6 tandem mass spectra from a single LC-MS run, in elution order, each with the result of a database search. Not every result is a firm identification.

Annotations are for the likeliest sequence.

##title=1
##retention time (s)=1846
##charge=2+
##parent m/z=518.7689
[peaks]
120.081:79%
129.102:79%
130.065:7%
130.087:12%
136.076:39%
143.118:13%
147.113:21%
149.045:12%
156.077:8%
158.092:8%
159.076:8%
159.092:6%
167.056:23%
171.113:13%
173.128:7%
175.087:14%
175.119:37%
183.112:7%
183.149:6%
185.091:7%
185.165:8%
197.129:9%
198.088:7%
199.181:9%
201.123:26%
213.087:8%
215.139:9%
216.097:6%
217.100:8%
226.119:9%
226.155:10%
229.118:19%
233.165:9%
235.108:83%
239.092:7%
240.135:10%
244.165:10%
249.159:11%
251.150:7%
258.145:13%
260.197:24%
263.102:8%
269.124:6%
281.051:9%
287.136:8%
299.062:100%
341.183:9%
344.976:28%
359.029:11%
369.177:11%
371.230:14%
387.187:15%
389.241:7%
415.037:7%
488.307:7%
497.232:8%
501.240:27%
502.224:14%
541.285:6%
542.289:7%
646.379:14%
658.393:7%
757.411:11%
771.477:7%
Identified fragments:
147.113: y1 +K
260.197: y2 +I
389.241: y3 +E
488.307: y4 +V
646.379: y6 +SA
263.102: b2 +DF
129.102: y1-H2O
130.087: y1-NH3
371.230: y3-H2O
757.411: y7-NH3
235.108: a2
240.135: internal SAV-H2O
258.145: internal SAV
269.124: internal QSA-H2O
287.136: internal QSA
387.187: internal SAVE
120.081: Imm-F
Plausible peptides: {"DFQSAVEIK": "95%"}
Modifications: none
Calculated monoisotopic mass: 1035.5237 Da
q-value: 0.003
Measured neutral mass: 1035.523 Da
Cleavage: one end was not made by the enzyme

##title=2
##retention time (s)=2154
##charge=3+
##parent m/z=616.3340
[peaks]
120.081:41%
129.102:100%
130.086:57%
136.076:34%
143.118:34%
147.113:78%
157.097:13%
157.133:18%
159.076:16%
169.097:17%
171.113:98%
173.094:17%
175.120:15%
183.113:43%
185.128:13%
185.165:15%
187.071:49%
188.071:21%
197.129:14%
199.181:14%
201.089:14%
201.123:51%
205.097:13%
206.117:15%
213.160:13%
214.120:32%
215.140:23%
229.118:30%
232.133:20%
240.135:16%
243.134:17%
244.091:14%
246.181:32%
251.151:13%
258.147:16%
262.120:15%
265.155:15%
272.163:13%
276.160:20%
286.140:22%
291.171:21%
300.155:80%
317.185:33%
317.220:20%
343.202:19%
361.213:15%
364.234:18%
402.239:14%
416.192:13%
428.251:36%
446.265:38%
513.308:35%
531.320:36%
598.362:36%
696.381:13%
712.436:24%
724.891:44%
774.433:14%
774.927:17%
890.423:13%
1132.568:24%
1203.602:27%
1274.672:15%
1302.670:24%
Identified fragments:
147.113: y1 +K
246.181: y2 +V
317.220: y3 +A
446.265: y4 +E
696.381: y12++
724.891: y13++ +G
171.113: b2 +LG
300.155: b3 +E
129.102: y1-H2O
130.086: y1-NH3
428.251: y4-H2O
143.118: a2
272.163: a3
214.120: internal VGG
286.140: internal GEV
136.076: Imm-Y
Plausible peptides: {"LGEVGGVEEYRVIEAVK": "99%"}
Modifications: none
Calculated monoisotopic mass: 1845.9836 Da
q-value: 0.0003
Measured neutral mass: 1845.980 Da
Cleavage: one end was not made by the enzyme

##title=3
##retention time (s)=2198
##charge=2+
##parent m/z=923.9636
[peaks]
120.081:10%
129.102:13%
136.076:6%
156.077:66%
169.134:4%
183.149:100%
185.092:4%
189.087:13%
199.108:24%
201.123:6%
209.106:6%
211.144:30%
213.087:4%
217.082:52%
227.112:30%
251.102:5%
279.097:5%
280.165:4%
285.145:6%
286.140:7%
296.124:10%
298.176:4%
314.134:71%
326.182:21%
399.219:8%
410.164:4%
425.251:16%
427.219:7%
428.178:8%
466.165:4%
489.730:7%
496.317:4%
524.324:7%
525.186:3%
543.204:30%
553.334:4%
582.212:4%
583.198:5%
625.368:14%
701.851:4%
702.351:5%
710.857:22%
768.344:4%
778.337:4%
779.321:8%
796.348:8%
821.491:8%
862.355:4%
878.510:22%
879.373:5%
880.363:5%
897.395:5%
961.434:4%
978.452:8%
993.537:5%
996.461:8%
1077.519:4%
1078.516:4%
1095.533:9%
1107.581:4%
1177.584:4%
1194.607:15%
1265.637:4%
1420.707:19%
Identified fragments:
156.077: y1 +H
227.112: y2 +A
326.182: y3 +V
425.251: y4 +V
524.324: y5 +V
625.368: y6 +T
821.491: y8 +PV
878.510: y9 +G
993.537: y10 +D
1107.581: y11 +N
1194.607: y12 +S
1420.707: y14 +PE
710.857: y14++
217.082: b2 +SE
314.134: b3 +P
427.219: b4 +I
1177.584: y12-NH3
701.851: y14-H2O++
702.351: y14-NH3++
296.124: b3-H2O
189.087: a2
286.140: a3
183.149: internal PI-CO
201.123: internal VT
211.144: internal PI
280.165: internal PVT-H2O
298.176: internal PVT
428.178: internal PESN
496.317: internal PVTVV
543.204: internal PESND
Plausible peptides: {"SEPIPESNDGPVTVVVAH": "99%"}
Modifications: none
Calculated monoisotopic mass: 1845.9109 Da
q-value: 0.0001
Measured neutral mass: 1845.913 Da
Cleavage: one end was not made by the enzyme

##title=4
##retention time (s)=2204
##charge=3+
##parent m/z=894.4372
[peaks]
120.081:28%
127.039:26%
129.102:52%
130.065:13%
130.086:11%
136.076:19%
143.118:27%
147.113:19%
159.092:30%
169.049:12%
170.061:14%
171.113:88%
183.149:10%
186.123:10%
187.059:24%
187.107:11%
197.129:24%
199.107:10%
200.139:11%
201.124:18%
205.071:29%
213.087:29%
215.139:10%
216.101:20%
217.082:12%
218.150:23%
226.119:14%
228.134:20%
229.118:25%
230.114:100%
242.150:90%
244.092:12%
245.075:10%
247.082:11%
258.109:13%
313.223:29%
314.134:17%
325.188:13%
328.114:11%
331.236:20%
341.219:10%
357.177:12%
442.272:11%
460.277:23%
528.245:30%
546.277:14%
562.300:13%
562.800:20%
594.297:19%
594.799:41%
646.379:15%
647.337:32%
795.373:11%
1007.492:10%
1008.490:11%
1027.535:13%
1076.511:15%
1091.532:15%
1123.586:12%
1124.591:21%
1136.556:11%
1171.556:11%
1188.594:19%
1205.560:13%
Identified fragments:
147.113: y1 +K
218.150: y2 +A
331.236: y3 +L
460.277: y4 +E
646.379: y6 +SV
1076.511: y10
1205.560: y11 +E
171.113: b2 +LG
242.150: b3 +A
341.219: b4 +V
129.102: y1-H2O
130.086: y1-NH3
200.139: y2-H2O
201.124: y2-NH3
313.223: y3-H2O
143.118: a2
228.134: internal GAV
357.177: internal VEQ
546.277: internal RFQN
120.081: Imm-F
136.076: Imm-Y
Plausible peptides: {"LGAVEQAYRFQNVEGDEESVELAK": "90%"}
Modifications: none
Calculated monoisotopic mass: 2680.2980 Da
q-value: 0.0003
Measured neutral mass: 2680.290 Da
Cleavage: one end was not made by the enzyme

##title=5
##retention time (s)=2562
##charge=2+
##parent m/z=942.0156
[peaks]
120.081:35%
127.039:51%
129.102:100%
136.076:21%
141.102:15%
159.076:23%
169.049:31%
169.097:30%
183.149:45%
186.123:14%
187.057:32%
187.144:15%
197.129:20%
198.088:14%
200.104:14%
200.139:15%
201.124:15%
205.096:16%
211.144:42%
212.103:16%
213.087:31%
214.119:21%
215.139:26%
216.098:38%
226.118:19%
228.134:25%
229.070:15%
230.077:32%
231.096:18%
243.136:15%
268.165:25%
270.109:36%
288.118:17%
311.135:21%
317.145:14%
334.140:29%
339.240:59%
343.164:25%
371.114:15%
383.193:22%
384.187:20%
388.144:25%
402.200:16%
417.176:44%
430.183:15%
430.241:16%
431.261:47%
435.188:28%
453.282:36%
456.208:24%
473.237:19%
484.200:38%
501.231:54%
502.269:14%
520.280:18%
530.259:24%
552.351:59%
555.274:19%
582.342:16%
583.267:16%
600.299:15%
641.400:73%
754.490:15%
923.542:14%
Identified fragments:
431.261: y4
641.400: y6 +PI
754.490: y7 +L
159.076: b2 +SA
388.144: b4 +DN
501.231: b5 +L
600.299: b6 +V
371.114: b4-NH3
484.200: b5-NH3
583.267: b6-NH3
473.237: a5
Plausible peptides: {"SADNLVQSTAAALPIKNVA": "90%"}
Modifications: none
Calculated monoisotopic mass: 1882.0160 Da
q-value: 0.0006
Measured neutral mass: 1882.017 Da
Cleavage: one end was not made by the enzyme

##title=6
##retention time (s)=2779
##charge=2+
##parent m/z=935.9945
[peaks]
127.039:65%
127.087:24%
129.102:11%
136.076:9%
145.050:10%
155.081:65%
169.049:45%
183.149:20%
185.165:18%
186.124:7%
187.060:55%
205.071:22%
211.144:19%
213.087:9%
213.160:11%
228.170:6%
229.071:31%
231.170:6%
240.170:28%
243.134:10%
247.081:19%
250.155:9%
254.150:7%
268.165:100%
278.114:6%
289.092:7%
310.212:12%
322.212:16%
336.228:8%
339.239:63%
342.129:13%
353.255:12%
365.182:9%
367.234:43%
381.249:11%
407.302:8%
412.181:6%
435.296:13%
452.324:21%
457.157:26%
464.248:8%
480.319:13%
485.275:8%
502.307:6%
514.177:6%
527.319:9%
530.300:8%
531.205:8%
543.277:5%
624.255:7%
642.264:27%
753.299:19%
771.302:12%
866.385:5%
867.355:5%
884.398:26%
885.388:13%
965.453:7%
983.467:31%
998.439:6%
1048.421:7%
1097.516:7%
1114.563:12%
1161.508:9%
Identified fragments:
231.170: y2 +VL
1114.563: y10
155.081: b2 +GP
268.165: b3 +L
367.234: b4 +V
480.319: b5 +I
213.160: y2-H2O
250.155: b3-H2O
127.087: a2
240.170: a3
339.239: a4
452.324: a5
310.212: internal PLV
342.129: internal PDE
457.157: internal PDED
514.177: internal PDEDG
136.076: Imm-Y
Plausible peptides: {"GPLVIYNPDEDGKELVL": "75%", "something unlisted": "25%"}
Measured neutral mass: 1869.974 Da

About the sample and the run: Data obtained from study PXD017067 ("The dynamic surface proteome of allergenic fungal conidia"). Live conidia washed in ammonium bicarbonate, shaved with trypsin for 5 min, filtered and dried; secreted proteins purified by C4 SPE and digested. Nano-RSLC C18 reversed-phase, Q Exactive Plus/HF, positive mode, Top10 DDA with HCD. Recorded for this sample: organism: Alternaria alternata; material: resting conidia. The digest was prepared with trypsin.